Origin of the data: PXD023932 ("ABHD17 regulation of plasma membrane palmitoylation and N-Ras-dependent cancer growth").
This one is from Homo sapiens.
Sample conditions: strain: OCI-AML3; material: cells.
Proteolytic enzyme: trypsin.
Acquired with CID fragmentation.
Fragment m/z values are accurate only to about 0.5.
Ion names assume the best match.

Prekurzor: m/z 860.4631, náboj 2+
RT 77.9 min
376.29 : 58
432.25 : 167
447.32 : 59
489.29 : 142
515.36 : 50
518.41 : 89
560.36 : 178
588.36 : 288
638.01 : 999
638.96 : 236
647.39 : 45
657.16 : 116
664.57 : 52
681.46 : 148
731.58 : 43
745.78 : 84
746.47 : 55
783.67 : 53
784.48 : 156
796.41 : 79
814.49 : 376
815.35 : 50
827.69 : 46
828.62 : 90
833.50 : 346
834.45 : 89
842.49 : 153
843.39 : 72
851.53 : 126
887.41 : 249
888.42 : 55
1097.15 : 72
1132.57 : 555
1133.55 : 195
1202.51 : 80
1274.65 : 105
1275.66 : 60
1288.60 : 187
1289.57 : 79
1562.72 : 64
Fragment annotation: 376.29: y1 +K[TMT6plex], 447.32: y2 +A, 647.39: y4 +EA, 746.47: y5 +V, 833.50: y6 +S, 1132.57: y9 +PSD, 1288.60: y11 +GV, 432.25: b2 +[TMT6plex]-SD, 489.29: b3 +G, 588.36: b4 +V, 887.41: b7 +PSD, 1202.51: b10 +SVE, 560.36: a4, 518.41: y3 or y8^2, 851.53: precursor-18^2, 834.45: y6 iso1, 888.42: b7 iso1, 1133.55: y9 iso1, 1289.57: y11 iso1
Likeliest peptide: [TMT6plex]-SDGVPSDSVEAAK[TMT6plex]
Assignment confidence: 0.99
Formula: C67[13C]8H124N16[15N]2O27 | Monoisotopic mass: 1718.9092 Da | Precursor mass error: +1.4 ppm | Matched intensity: 50% | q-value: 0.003 | Neutral mass: 1718.912 Da | Termini: one end was not made by the enzyme | Order taken from the database: S1-D2, P5-D7